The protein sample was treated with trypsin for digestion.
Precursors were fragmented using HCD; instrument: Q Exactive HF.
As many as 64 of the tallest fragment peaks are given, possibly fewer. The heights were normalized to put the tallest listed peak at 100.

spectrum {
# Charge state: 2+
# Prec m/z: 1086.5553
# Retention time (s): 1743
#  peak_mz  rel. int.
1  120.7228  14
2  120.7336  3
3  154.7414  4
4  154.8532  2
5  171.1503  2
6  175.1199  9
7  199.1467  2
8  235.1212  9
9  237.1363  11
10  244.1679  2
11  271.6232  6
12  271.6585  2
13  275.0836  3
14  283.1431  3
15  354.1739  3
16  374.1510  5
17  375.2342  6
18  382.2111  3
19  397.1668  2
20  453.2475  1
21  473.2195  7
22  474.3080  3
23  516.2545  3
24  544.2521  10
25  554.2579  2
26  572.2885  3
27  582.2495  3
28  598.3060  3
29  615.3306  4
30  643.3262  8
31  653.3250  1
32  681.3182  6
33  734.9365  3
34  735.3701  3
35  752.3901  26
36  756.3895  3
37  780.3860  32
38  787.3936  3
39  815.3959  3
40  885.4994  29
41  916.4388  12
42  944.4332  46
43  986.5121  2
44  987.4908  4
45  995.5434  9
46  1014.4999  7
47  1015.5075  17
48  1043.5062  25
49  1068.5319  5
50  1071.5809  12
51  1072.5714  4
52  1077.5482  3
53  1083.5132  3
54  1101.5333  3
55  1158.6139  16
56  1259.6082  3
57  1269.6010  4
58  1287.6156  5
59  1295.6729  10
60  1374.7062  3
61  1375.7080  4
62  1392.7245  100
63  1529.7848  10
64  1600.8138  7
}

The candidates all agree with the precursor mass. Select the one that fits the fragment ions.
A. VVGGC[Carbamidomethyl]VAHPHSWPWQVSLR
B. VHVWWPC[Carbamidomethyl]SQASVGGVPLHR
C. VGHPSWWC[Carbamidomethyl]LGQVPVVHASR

A fits best. Matched b and y ions stand at 19 for A, 2 for B and 1 for C.

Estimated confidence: very likely, 90%
Explained peaks: 175.12 y1 | 375.23 y3 | 474.31 y4 | 885.50 y7 | 1071.58 y8 | 1158.61 y9 | 1295.67 y10 | 1392.72 y11 | 1529.78 y12 | 1600.81 y13 | 987.49 y17 2+ | 199.15 b2 | 473.22 b5 | 572.29 b6 | 643.33 b7 | 780.39 b8 | 1014.50 b10 | 1101.53 b11 | 1287.62 b12 | 1374.71 y11-H2O | 1375.71 y11-NH3 | 756.39 y12-H2O 2+ | 1083.51 b11-H2O | 1269.60 b12-H2O | 171.15 a2 | 615.33 a7 | 752.39 a8 | 1077.55 parent-H2O 2+ | 235.12 int HP | 275.08 int GGC[Carbamidomethyl] | 374.15 int VGGC[Carbamidomethyl] | 598.31 int PWQVS